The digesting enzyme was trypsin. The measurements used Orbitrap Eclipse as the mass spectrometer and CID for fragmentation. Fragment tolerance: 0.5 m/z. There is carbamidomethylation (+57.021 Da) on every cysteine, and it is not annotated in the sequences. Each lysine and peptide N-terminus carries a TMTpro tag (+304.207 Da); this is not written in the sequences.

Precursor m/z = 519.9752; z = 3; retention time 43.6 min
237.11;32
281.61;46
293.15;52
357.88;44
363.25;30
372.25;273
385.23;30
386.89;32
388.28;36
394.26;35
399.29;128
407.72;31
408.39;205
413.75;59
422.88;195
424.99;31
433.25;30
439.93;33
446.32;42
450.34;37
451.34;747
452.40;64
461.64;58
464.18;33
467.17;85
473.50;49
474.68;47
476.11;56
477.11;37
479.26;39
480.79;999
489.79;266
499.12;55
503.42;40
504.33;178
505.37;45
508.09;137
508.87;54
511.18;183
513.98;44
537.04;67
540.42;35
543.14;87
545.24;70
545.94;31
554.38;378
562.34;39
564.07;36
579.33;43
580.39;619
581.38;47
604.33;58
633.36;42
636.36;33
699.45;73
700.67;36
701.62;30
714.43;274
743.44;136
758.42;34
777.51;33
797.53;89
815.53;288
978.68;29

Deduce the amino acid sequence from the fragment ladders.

The precursor ion at m/z 519.9752 carries charge 3+, so its neutral mass is 1556.904 Da.

y series, read from the C-terminus, beginning at water plus a proton (19.018):
y1 451.34: +432.32 = K(+304.21)
y2 580.39: +129.05 = E
y3 743.44: +163.05 = Y
The last y ion falls 814.47 short of MH+, which corresponds to a gap of unknown composition

b ladder (N-terminus first), start = proton (1.007):
b1 433.25: +432.24 = Q with the terminal +304.21
b2 504.33: +71.08 = A
b4 714.43: +210.10 = a gap consistent with L/I + P
b5 815.53: +101.10 = T
b6 978.68: +163.15 = Y
The gap from the last b ion to the whole peptide (MH+, less water) is 561.22, which corresponds to a gap consistent with E + K(+304.21)

These singly charged ions give only part of the sequence: QA{210.10}TYEK.

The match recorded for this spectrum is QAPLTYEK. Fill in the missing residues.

210.10 Da is PL, whose residues add up to 210.137.
Calculated mass 1556.906 Da; observed 1556.904 Da.

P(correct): 0.99
Annotation: 372.25: y(3)(2+) | 399.29: b(5)-H2O(2+) | 408.39: b(5)(2+) | 422.88: y(4)(2+) | 433.25: b(1) | 451.34: y(1) | 452.40: y(1) isotope | 479.26: y(5)(2+) | 480.79: b(6)-H2O(2+) | 489.79: b(6)(2+) | 504.33: b(2) | 505.37: b(2) isotope | 554.38: b(7)(2+) | 562.34: y(2)-H2O | 580.39: y(2) | 581.38: y(2) isotope | 714.43: b(4) | 743.44: y(3) | 797.53: b(5)-H2O | 815.53: b(5) | 978.68: b(6)